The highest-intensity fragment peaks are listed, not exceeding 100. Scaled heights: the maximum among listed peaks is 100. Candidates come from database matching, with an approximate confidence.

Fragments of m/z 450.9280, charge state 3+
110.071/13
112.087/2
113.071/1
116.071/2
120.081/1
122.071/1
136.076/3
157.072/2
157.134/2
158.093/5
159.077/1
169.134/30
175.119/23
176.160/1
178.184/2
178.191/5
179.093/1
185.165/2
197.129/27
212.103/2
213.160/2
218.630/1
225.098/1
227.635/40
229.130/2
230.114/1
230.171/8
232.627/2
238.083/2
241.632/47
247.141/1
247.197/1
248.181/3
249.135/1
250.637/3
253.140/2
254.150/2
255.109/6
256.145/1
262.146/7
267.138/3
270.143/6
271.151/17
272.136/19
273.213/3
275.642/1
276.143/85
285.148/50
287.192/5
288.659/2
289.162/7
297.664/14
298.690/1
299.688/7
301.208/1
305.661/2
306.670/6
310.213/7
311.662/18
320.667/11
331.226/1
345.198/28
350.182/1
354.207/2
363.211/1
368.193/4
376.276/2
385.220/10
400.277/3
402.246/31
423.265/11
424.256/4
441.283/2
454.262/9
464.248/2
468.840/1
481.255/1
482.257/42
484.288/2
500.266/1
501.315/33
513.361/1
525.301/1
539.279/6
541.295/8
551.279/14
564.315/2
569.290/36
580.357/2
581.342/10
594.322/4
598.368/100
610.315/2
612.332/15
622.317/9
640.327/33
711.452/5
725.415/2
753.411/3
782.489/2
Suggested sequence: [TMT6plex]-DHSAIPVINR, firm
Elemental formula: C56[13C]4H100N17[15N]O17 | Calculated mass: 1349.7618 Da | Error: +0.2 ppm | Matched intensity: 80% | Bonds covered: 9 of 9 | From protein: Aminopeptidase N (ANPEP, P15144) | Protein's organism: Homo sapiens | Stretches of unproven order: none
Explained peaks: [(110.071, "H immonium"), (112.087, "R-NH3 immonium"), (158.093, "y1-NH3"), (159.077, "SA internal"), (169.134, "PV-CO internal"), (175.119, "y1"), (185.165, "VI-CO internal"), (197.129, "PV internal"), (213.160, "VI internal"), (225.098, "HS internal"), (230.171, "cleaved tag"), (232.627, "b2-H2O²⁺"), (241.632, "b2²⁺"), (271.151, "y2-H2O"), (272.136, "y2-NH3"), (276.143, "b3-H2O²⁺"), (285.148, "b3²⁺"), (289.162, "y2"), (299.688, "y5²⁺"), (310.213, "IPV internal"), (311.662, "b4-H2O²⁺"), (320.667, "b4²⁺"), (345.198, "b1"), (385.220, "y3-NH3"), (402.246, "y3"), (424.256, "PVIN internal"), (454.262, "a2"), (464.248, "b2-H2O"), (482.257, "b2"), (484.288, "y4-NH3"), (501.315, "y4"), (541.295, "a3"), (551.279, "b3-H2O"), (569.290, "b3"), (581.342, "y5-NH3"), (598.368, "y5"), (612.332, "a4"), (622.317, "b4-H2O"), (640.327, "b4"), (711.452, "y6"), (725.415, "a5"), (753.411, "b5"), (782.489, "y7")]

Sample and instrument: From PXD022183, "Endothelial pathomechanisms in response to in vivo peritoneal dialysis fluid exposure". The biological source of the sample is Homo sapiens. Enzymatic digestion was performed using trypsin. Measured on Q Exactive (HCD).